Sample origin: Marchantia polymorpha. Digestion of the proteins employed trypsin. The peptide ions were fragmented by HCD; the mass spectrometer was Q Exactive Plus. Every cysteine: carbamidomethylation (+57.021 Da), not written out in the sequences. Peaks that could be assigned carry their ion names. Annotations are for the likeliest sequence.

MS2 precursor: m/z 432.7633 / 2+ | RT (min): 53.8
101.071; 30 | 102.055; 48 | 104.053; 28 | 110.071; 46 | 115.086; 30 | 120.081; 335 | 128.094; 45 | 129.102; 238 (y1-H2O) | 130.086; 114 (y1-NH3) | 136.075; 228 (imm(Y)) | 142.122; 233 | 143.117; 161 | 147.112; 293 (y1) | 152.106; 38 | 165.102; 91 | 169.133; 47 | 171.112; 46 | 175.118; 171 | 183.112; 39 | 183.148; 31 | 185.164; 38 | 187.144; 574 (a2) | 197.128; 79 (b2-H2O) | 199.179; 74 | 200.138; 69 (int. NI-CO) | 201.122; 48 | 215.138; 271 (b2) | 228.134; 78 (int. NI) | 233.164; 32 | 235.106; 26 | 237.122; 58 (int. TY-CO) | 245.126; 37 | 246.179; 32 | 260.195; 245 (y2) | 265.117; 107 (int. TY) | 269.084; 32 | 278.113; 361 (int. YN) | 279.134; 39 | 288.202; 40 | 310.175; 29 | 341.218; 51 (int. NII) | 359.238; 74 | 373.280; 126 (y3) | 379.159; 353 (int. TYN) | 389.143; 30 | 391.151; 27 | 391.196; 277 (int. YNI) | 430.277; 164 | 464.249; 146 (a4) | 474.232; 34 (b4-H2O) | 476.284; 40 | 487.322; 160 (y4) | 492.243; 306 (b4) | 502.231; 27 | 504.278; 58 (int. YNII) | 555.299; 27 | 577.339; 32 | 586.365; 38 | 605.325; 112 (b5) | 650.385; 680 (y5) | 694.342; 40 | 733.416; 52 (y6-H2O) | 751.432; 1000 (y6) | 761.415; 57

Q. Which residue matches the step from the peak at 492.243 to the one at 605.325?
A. Here the gap is 113.082, a match for leucine or isoleucine (L/I) with its residue mass of 113.084.

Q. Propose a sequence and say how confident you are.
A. ITYNIIK (confident, 99%)

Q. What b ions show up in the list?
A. b2, b4 and b5.